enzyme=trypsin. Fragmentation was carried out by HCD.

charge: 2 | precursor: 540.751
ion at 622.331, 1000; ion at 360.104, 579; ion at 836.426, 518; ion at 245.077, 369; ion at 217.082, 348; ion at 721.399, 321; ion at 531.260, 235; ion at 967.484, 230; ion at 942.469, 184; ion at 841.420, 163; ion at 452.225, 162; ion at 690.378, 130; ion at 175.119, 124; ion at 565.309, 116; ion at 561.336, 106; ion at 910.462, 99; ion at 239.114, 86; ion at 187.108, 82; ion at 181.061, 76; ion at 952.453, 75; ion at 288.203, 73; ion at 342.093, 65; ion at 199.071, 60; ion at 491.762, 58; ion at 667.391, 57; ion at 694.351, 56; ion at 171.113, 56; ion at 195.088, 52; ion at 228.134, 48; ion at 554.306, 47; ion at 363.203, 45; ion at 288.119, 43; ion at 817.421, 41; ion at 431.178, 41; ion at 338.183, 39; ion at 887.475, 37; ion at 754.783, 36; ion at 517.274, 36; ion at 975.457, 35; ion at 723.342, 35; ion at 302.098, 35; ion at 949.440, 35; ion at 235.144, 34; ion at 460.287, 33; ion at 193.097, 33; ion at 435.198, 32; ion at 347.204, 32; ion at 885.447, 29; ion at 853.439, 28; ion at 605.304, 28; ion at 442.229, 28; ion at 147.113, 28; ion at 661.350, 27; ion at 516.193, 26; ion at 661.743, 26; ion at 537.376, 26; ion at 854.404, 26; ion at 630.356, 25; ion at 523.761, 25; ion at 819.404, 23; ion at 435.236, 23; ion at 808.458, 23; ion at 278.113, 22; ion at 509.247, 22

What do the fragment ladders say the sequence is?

Taking the precursor at m/z 540.751 with its charge of 2+, we get a neutral mass of 1079.487 Da.

Reading the y ions from the C-terminus, with water plus a proton (19.018) as the start:
y1 175.119: +156.101 = R
y2 338.183: +163.064 = Y
y3 452.225: +114.042 = N
y4 565.309: +113.084 = L/I
y5 622.331: +57.022 = G
y6 721.399: +99.068 = V
y7 836.426: +115.027 = D
Step from the final y ion to the whole peptide (MH+): 244.07 = a gap that may be D + E, or M(+15.99) + P (this step gives no order)

Take a proton (1.007) as the start and read the b series from the N-terminus:
b2 245.077: +244.070 = a gap that may be D + E, or M(+15.99) + P (this step gives no order)
b3 360.104: +115.027 = D
b 516.193: +156.089 = a gap that may be R, or G + V (this step gives no order)

Result: {244.070}DVGLNYR, incomplete where a mass is shown. I and L are not distinguished.

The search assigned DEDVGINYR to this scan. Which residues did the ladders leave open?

The gap of 244.070 is DE, calculated 244.070.
Whole peptide: calculated 1079.488 Da, measured 1079.487.

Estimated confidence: firm
Peaks accounted for: {"171.11": "GI internal", "175.12": "y1", "217.08": "a2", "228.13": "IN internal", "245.08": "b2", "278.11": "NY internal", "338.18": "y2", "342.09": "b3-H2O", "360.10": "b3", "435.20": "y3-NH3", "452.23": "y3", "516.19": "b5", "565.31": "y4", "605.30": "y5-NH3", "622.33": "y5", "721.40": "y6", "819.40": "y7-NH3", "836.43": "y7"}